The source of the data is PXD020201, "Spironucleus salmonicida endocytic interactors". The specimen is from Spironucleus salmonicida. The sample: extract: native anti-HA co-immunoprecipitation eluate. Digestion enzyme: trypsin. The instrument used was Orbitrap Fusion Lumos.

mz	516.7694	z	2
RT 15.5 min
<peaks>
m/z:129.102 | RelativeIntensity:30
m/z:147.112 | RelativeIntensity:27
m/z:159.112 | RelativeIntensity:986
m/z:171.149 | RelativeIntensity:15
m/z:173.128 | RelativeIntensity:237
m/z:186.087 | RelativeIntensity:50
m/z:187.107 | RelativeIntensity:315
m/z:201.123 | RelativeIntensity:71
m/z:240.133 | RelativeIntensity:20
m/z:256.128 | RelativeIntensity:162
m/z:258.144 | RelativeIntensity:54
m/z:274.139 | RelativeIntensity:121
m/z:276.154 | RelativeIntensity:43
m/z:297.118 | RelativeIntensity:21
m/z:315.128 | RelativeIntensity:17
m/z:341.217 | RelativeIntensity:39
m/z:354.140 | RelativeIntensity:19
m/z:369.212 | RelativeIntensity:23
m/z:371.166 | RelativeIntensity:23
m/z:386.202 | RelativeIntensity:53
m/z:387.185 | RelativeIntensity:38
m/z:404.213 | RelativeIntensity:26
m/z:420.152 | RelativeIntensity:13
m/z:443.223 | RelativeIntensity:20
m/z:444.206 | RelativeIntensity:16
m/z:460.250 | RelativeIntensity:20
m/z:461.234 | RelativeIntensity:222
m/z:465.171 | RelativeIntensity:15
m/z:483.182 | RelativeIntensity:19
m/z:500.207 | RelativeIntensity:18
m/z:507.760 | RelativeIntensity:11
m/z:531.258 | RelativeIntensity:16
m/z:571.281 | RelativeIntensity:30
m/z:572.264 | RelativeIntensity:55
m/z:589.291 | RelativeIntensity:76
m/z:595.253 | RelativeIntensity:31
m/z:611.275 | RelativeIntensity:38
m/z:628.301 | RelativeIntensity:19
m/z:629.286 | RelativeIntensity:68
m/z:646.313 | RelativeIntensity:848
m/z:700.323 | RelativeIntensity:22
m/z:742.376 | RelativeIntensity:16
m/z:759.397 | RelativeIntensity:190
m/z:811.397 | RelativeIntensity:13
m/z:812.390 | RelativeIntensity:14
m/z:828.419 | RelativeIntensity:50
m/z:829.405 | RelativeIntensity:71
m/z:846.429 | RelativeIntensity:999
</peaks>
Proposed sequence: SVSLGQGQEK (confidence 0.99)
Modified residues: none
Calculated monoisotopic mass: 1031.5247 Da
Explained intensity: 94%
Backbone bonds with an ion: 8 of 9
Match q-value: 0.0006
Protein match: Dynein heavy chain (SS50377_11139, V6M597)
Protein positions: 1945-1954
Taxon: Spironucleus salmonicida
Measured neutral mass: 1031.524 Da
Peak labels:
* 129.102 = y1-H2O
* 147.112 = y1
* 159.112 = a2
* 173.128 = internal SL-CO
* 186.087 = internal GQ
* 187.107 = b2
* 201.123 = internal SL
* 256.128 = b3-H2O
* 258.144 = y2-H2O
* 274.139 = b3
* 276.154 = y2
* 297.118 = internal GQE-H2O
* 315.128 = internal GQE
* 369.212 = b4-H2O
* 371.166 = internal GQGQ
* 386.202 = y3-H2O
* 387.185 = y3-NH3
* 404.213 = y3
* 443.223 = y4-H2O
* 444.206 = y4-NH3
* 461.234 = y4
* 507.760 = precursor-H2O 2+
* 571.281 = y5-H2O
* 572.264 = y5-NH3
* 589.291 = y5
* 628.301 = y6-H2O
* 629.286 = y6-NH3
* 646.313 = y6
* 742.376 = y7-NH3
* 759.397 = y7
* 828.419 = y8-H2O
* 829.405 = y8-NH3
* 846.429 = y8